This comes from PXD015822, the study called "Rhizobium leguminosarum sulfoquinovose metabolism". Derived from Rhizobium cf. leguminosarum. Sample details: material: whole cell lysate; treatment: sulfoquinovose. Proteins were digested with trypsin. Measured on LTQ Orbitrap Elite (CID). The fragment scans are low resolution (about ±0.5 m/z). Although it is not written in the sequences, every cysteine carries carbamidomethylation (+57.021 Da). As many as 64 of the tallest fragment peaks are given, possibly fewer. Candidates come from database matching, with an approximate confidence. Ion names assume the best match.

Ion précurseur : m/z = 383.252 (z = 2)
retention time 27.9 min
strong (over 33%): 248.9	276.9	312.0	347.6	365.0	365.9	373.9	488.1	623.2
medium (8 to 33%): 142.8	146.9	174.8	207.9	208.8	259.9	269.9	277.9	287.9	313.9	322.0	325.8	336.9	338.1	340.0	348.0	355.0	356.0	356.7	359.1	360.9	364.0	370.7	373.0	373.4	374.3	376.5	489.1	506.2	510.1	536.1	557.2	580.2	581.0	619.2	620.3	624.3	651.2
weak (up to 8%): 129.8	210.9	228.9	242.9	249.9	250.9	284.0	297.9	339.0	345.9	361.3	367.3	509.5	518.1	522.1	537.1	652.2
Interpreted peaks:
- 146.9: y(1)
- 259.9: y(2)
- 373.0: y(3)
- 510.1: y(4)
- 623.2: y(5)
- 312.0: y(5)++
- 347.6: y(6)++
- 142.8: b(2)
- 506.2: b(5)
- 619.2: b(6)
- 242.9: y(2)-NH3
- 488.1: b(5)-H2O
- 373.9: p-H2O++
- 489.1: b(5)-H2O isotope
- 620.3: b(6) isotope
- 624.3: y(5) isotope
Candidates, best first:
* AALHLIK: 95%
Share of listed intensity explained: 40%
Bonds covered: 6 of 6
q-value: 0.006
Precursor neutral mass: 764.489 Da
Residues whose order the peaks leave open: none